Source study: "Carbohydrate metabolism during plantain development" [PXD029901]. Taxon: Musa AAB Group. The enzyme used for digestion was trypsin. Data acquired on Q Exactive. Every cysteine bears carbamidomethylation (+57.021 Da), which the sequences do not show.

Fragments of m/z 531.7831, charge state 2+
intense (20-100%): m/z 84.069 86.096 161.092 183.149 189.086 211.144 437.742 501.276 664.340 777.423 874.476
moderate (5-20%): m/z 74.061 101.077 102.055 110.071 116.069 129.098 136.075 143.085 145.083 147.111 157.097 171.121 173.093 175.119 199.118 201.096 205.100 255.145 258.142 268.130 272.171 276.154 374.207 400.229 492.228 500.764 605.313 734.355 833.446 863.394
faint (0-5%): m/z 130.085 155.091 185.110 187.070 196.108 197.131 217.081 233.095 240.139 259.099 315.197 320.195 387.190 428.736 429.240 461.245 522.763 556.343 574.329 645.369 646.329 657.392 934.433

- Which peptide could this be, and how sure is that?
  TSPIYTQPR, secure, 99%

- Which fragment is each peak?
  183.149: internal-PI-CO, 664.340: y5, 437.742: y7^2, 211.144: internal-PI, 161.092: a2, 86.096: immonium L/I, 501.276: y4, 874.476: y7, 777.423: y6, 189.086: b2, 272.171: y2, 74.061: a1, 268.130: b3-H2O, 400.229: y3, 374.207: internal-PIY, 258.142: a3, 136.075: immonium Y, 255.145: y2-NH3, 175.119: y1, 429.240: y7-H2O^2 13C, 428.736: y7-H2O^2, 646.329: y5-H2O